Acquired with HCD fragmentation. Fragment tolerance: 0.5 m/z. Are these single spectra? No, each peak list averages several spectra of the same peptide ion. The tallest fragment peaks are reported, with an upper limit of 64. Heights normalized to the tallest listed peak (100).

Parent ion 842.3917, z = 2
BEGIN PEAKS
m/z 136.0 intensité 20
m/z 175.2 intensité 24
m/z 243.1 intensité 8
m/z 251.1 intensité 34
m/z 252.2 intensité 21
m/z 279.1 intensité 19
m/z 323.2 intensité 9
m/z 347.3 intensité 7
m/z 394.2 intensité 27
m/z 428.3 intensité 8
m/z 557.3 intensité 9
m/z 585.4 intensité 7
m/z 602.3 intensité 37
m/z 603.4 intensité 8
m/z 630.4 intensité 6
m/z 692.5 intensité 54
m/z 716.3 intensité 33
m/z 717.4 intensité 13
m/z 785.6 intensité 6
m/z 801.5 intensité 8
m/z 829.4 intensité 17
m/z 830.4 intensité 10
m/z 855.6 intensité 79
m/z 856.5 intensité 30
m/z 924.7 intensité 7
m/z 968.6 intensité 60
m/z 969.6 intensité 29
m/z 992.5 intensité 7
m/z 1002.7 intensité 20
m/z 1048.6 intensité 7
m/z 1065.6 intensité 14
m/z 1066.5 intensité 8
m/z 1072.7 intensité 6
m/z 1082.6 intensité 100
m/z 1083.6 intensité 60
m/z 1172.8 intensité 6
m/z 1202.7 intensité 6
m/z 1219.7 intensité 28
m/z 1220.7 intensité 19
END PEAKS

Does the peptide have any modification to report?
No modification to report.

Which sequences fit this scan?
DYDAHNLYGFLEAR (very strong, 99%)

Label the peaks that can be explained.
m/z 136.0: Imm-Y
m/z 175.2: y1
m/z 251.1: a2
m/z 279.1: b2
m/z 394.2: b3
m/z 428.3: y7^2+
m/z 602.3: b5
m/z 603.4: b5 13C
m/z 692.5: y6
m/z 716.3: b6
m/z 717.4: b6 13C
m/z 829.4: b7
m/z 830.4: b7 13C
m/z 855.6: y7
m/z 856.5: y7 13C
m/z 968.6: y8
m/z 969.6: y8 13C
m/z 992.5: b8
m/z 1065.6: y9-NH3
m/z 1066.5: y9-NH3 13C
m/z 1082.6: y9
m/z 1083.6: y9 13C
m/z 1202.7: y10-NH3
m/z 1219.7: y10
m/z 1220.7: y10 13C

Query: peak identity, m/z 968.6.
m/z 968.6: y8, the last 8 residues (LYGFLEAR), charge 1+.

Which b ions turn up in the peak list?
b2, b3, b5, b6, b7 and b8.